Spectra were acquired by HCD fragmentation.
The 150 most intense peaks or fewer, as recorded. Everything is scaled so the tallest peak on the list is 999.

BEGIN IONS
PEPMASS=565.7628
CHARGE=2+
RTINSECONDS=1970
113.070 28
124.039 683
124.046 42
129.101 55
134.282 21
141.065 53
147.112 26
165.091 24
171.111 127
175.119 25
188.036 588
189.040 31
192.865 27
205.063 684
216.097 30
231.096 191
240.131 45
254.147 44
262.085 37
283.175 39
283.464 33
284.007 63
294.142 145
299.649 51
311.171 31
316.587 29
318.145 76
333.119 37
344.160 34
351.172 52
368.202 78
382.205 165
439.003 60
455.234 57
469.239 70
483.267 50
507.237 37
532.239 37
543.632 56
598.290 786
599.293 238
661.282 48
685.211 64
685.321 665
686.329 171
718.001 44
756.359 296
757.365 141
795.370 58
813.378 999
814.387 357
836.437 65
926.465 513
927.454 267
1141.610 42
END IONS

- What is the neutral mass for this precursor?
  Applying (m/z − 1.00728) × 2 yields 1129.511 Da.

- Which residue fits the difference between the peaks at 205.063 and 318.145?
  It works out to 113.082, which fits leucine or isoleucine (L/I) (residue mass 113.084).

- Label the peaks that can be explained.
  231.096 [y2]; 598.290 [y5]; 299.649 [y5++]; 685.321 [y6]; 756.359 [y7]; 813.378 [y8]; 926.465 [y9]; 205.063 [b2]; 318.145 [b3]; 795.370 [y8-H2O]; 141.065 [b2-CH4SO]; 254.147 [b3-CH4SO]; 311.171 [b4-CH4SO]; 382.205 [b5-CH4SO]; 469.239 [b6-CH4SO]; 836.437 [b9-CH4SO]; 171.111 [internal LG]; 216.097 [internal GAS]; 368.202 [internal PNR]; 455.234 [internal SPNR]; 599.293 [y5 iso1]; 686.329 [y6 iso1]; 757.365 [y7 iso1]; 814.387 [y8 iso1]

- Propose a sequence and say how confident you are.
  #1 GM[Oxidation]LGASPNRPD: 0.99

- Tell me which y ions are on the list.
  y2, y5, y6, y7, y8 and y9.

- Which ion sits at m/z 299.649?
  The ion y5++ accounts for m/z 299.649: the last 5 residues (PNRPD), charge 2+.